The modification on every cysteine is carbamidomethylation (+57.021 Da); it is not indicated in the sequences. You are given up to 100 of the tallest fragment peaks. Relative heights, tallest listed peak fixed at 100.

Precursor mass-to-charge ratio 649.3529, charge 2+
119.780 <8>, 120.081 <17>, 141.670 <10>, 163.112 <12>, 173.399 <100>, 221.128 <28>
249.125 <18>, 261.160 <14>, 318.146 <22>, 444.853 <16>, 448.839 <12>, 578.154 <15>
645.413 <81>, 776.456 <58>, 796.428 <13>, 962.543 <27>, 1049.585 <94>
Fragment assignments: y5 645.413; y6 776.456; y8 962.543; y9 1049.585; b2 249.125; b3-18 318.146; a2 221.128; int(FL) 261.160; immonium F 120.081
Interpretation: FTSSVMPFLLR
P(correct): 0.90
Other contenders: none in contention
Explained intensity: 66%
From protein: Acrylyl-CoA reductase AcuI (acuI, A0A0D8FSF4)
Residues: 254-264
Termini: one end was not made by the enzyme
Order taken from the database: F1-T2, S4-V5, P7-R11

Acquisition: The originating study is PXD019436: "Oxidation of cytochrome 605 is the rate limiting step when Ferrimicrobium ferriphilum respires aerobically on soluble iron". Sample organism: Ferrimicrobium acidiphilum DSM 19497. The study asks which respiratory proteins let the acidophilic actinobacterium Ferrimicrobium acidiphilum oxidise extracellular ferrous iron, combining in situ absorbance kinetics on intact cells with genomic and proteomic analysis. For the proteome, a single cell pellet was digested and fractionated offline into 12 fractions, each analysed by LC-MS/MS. Protease: trypsin. MS/MS on Orbitrap Fusion, fragmentation by HCD.